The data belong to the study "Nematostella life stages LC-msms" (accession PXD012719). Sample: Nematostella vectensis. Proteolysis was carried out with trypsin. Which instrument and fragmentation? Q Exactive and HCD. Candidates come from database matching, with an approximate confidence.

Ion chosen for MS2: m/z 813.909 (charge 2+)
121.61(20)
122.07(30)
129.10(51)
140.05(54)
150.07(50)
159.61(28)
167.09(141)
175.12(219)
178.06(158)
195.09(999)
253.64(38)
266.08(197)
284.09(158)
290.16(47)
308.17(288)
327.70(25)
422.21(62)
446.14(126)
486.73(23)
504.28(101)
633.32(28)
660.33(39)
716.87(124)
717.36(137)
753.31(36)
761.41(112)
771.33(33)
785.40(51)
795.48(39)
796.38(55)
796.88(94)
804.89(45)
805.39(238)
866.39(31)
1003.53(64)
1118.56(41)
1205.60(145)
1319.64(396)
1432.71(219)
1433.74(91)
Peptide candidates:
#1 GHINSDEIKETIDR (0.99)
PTMs: none; Theoretical neutral mass: 1625.8009 Da; Matched intensity: 74%; Cleavages seen: 11 of 13; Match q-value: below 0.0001; Protein match: Spectrin beta chain (NEMVEDRAFT_v1g165235, A7S1C0); Residues: 895-908; Order not shown by the fragments: T11-D13
Labelled peaks: b(2)+ at 195.09; y(11)+ at 1319.64; b(3)+ at 308.17; precursor-NH3++ at 805.39; y(1)+ at 175.12; y(12)+ at 1432.71; y(10)+ at 1205.60; a(2)+ at 167.09; y(12)++ iso1 at 717.36; y(12)++ at 716.87; y(6)+ at 761.41; y(4)+ at 504.28; y(8)+ at 1003.53; b(4)+ at 422.21; y(13)++ at 785.40; b(3)-H2O+ at 290.16; precursor-H2O++ at 804.89; y(9)+ at 1118.56; y(11)++ at 660.33; b(7)+ at 753.31; b(8)+ at 866.39; y(5)+ at 633.32